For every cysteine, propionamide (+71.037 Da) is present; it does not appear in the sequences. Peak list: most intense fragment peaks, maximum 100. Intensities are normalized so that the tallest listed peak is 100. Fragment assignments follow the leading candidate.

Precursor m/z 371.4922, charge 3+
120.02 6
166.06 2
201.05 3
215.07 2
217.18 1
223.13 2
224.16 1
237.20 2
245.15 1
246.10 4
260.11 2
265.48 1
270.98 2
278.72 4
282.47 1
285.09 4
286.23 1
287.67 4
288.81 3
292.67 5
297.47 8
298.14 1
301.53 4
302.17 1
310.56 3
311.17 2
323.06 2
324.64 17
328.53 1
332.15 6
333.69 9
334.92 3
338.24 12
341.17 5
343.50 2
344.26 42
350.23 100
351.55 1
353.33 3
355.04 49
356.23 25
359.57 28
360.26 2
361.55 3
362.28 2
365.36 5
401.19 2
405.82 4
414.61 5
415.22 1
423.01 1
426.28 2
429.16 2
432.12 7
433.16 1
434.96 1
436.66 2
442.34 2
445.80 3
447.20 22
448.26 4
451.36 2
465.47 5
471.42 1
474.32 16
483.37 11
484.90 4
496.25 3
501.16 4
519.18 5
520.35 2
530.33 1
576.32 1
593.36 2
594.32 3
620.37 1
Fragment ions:
| m/z | ion |
|---|---|
| 447.20 | y4 |
| 594.32 | y5 +M(+15.99) |
| 341.17 | y6++ +S |
| 483.37 | y8++ +HF |
| 285.09 | b2 +FH |
| 432.12 | b3 +F |
| 519.18 | b4 +S |
| 333.69 | b5++ +M(+15.99) |
| 324.64 | b5-H2O++ |
| 297.47 | y5++ or b7+++ |
| 474.32 | b8++ or y8-H2O++ |
| 433.16 | b3 isotope |
| 448.26 | y4 isotope |
| 520.35 | b4 isotope |
Call: FHFSM(+15.99)SHGF (prob. 0.99)
PTMs: oxidation on M5
Molecular formula: C52H65N13O13S
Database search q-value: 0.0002
Order not fixed by the main ion series: S6-F9

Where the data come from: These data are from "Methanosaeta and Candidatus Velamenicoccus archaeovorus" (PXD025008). The sample: run type: fraction series; organism: Methanosaeta and Candidatus Velamenicoccus archaeovorus (enrichment culture); material: cells; medium: methanogenic medium with limonene as carbon source; extract: 10 000 S pellet (10kS cells); fraction: gel slice 04. Enzyme: trypsin. How were the spectra acquired? On LTQ Orbitrap Velos, using CID. Low-resolution MS/MS; allow 0.5 m/z on fragment masses.